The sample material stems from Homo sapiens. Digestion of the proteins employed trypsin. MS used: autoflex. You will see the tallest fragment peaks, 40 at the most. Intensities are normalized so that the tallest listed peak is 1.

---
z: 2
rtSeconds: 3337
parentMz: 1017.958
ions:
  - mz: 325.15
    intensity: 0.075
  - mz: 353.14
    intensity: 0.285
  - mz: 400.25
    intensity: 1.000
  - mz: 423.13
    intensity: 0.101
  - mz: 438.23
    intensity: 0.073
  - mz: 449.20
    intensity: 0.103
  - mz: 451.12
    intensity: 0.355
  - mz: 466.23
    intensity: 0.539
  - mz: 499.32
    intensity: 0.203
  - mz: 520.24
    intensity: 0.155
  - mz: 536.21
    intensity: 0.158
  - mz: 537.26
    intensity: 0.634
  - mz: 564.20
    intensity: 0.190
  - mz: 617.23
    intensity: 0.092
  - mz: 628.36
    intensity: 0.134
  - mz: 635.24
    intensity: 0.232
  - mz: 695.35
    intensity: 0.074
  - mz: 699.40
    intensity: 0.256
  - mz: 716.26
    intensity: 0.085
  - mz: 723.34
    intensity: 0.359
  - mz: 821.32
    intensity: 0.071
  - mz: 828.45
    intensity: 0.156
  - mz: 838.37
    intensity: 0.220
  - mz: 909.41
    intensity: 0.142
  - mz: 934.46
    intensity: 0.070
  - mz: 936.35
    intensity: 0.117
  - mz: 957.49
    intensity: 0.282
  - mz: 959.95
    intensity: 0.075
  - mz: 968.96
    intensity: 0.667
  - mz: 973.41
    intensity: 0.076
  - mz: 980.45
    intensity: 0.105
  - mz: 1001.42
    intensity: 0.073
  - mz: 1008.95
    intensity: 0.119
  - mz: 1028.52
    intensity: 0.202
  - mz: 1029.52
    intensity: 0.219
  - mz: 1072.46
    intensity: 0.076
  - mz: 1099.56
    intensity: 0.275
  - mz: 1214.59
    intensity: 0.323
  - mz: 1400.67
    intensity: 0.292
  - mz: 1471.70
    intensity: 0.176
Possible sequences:
1. S[Phospho]PGELAWDAAEEAEVPGVK, 0.99
Modifications: phosphorylation on S1
Theoretical neutral mass: 2033.8983 Da
Matched intensity: 90%
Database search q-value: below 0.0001
Organism: Homo sapiens
Interpreted peaks: 400.25 -> y4 | 499.32 -> y5 | 628.36 -> y6 | 699.40 -> y7 | 828.45 -> y8 | 957.49 -> y9 | 1028.52 -> y10 | 1099.56 -> y11 | 1214.59 -> y12 | 1400.67 -> y13 | 1471.70 -> y14 | 934.46 -> y18++ | 451.12 -> b4 | 564.20 -> b5 | 635.24 -> b6 | 821.32 -> b7 | 936.35 -> b8 | 353.14 -> b4-H3PO4 | 466.23 -> b5-H3PO4 | 537.26 -> b6-H3PO4 | 617.23 -> b6-H2O | 723.34 -> b7-H3PO4 | 838.37 -> b8-H3PO4 | 909.41 -> b9-H3PO4 | 980.45 -> b10-H3PO4 | 423.13 -> a4 | 536.21 -> a5 | 968.96 -> p-H3PO4++ | 1008.95 -> p-H2O++ | 1029.52 -> y10 isotope